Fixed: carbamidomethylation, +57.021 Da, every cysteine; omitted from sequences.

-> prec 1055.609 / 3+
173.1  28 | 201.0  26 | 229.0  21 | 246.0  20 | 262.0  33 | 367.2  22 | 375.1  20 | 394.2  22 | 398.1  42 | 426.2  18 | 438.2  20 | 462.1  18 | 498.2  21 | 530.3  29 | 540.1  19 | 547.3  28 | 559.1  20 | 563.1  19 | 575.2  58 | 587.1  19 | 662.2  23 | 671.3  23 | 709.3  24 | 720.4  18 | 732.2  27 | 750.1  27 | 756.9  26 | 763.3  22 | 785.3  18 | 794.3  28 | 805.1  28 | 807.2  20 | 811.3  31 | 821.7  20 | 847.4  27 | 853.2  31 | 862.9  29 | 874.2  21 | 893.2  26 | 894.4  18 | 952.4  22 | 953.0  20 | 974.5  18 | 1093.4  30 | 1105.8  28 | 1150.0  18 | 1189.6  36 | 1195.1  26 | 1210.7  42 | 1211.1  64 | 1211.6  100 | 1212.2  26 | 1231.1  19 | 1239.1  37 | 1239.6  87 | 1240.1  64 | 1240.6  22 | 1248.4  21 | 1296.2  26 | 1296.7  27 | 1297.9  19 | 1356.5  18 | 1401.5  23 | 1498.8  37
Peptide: TVFNLLGPLVNPLRPQAQIIGVYNSTLVK - fairly confident
Molecular formula: C147H242N38O39
Monoisotopic mass: 3163.8121 Da
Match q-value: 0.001
Protein match: Anthranilate phosphoribosyltransferase (trpD, Q112P2)
Location: 189-217
Protein's organism: Trichodesmium erythraeum
Stretches of unproven order: T1-V2, F3-N4, P8-L9, V10-N24, S25-L27, V28-K29
Fragment annotation:
y2: 246.0
y5: 547.3
y20++: 1105.8
y22++: 1211.1
y23++: 1239.6
y24++: 1296.2
b2: 201.0
b4: 462.1
b5: 575.2
y2-NH3: 229.0
y5-NH3: 530.3
y11-NH3: 1189.6
b6-NH3: 671.3
a2: 173.1
y10 or b20++: 1093.4

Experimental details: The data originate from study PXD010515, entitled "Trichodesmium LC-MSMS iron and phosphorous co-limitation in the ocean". Sample source (organism): Trichodesmium erythraeum IMS101. Recorded for this sample: strain: IMS101. Digestion: trypsin. Acquired on Orbitrap Fusion. Fragments were measured at unit resolution, so match them within 0.5 m/z.